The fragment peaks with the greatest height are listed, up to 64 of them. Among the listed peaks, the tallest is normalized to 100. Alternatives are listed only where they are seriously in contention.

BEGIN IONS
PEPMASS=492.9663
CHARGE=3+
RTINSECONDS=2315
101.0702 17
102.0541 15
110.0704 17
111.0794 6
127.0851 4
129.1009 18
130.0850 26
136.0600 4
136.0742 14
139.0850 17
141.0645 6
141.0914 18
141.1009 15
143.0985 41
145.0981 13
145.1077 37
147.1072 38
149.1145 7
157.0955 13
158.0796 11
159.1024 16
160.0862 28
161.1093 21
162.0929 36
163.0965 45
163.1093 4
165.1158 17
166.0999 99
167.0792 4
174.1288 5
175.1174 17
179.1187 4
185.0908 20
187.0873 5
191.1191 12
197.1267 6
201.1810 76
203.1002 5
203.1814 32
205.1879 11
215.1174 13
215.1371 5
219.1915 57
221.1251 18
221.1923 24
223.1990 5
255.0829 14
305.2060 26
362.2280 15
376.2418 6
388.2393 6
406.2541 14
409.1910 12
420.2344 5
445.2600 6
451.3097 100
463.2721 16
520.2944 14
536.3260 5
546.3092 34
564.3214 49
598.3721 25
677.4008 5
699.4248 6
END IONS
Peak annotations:
451.3097: y1 +K[iTRAQ8plex]
598.3721: y2 +F
699.4248: y3 +T
406.2541: b1 +[iTRAQ8plex]-T
463.2721: b2 +G
564.3214: b3 +T
677.4008: b4 +I
445.2600: b2-H2O
546.3092: b3-H2O
536.3260: a3
305.2060: tag ion
Plausible peptides:
1. [iTRAQ8plex]-TGTITTFK[iTRAQ8plex] (high, 98%)
Formula: C53[13C]14H113N15[15N]2O19
Calculated mass: 1475.8809 Da
Precursor error: -2.6 ppm
Species: Drosophila melanogaster
Observed mass: 1475.877 Da
Residues whose order the peaks leave open: none

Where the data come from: The sample was taken from Drosophila melanogaster. Digestion of the proteins employed trypsin. Note that the data were acquired on Q Exactive HF with HCD fragmentation.